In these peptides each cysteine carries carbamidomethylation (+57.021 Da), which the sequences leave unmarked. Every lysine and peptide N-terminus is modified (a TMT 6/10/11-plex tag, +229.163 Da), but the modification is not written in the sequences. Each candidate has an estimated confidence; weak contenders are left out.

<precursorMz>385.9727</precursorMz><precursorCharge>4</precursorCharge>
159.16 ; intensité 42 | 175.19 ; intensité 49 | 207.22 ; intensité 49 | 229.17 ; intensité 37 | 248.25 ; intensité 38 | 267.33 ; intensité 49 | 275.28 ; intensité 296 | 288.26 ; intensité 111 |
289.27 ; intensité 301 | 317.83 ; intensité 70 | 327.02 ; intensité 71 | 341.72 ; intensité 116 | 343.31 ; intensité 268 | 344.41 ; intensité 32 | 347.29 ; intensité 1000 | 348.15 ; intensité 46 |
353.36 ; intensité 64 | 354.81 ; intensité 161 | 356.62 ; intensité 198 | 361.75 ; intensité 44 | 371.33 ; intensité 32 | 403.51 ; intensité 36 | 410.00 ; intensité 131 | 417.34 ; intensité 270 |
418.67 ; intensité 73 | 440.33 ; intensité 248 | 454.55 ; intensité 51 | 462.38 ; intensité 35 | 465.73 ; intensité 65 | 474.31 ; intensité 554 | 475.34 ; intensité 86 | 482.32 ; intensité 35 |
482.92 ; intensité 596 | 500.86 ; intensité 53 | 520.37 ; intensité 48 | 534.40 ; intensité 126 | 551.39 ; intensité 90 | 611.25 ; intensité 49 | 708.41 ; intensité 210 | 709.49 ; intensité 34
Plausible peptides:
1. LPHGAQPHWLR, probability 99%
Formula: C69[13C]4H110N21[15N]O15; Calculated mass: 1539.8626 Da; Share of listed intensity explained: 60%; Backbone bonds with an ion: 10 of 10; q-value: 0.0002; Protein: Narbonolide/10-deoxymethynolide synthase PikA1 (PAPYR_8948, A0ABQ8U9J5); Location: 4166-4176; Protein's organism: Paratrimastix pyriformis; Neutral mass: 1539.862 Da
Explained peaks: 159.16 is immonium W | 175.19 is y1 | 288.26 is y2 | 289.27 is b3^2+ | 317.83 is b4^2+ | 343.31 is b1 | 353.36 is b5^2+ | 354.81 is y5^2+ | 356.62 is b8^3+ | 417.34 is b6^2+ | 440.33 is b2 | 465.73 is b7^2+ | 474.31 is y3 | 475.34 is y3 iso1 | 482.92 is y8^2+ | 534.40 is b8^2+ | 551.39 is y9^2+ | 708.41 is y5 | 709.49 is y5 iso1

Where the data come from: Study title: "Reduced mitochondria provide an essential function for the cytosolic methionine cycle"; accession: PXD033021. The sample analysed here came from Paratrimastix pyriformis. Recorded for this sample: material: cells; tmt channels: differential centrifugation subcellular fractions (LOPIT). Digestion of the proteins employed trypsin. Fragmentation: CID; instrument: Orbitrap Fusion. Fragment m/z values are accurate only to about 0.5.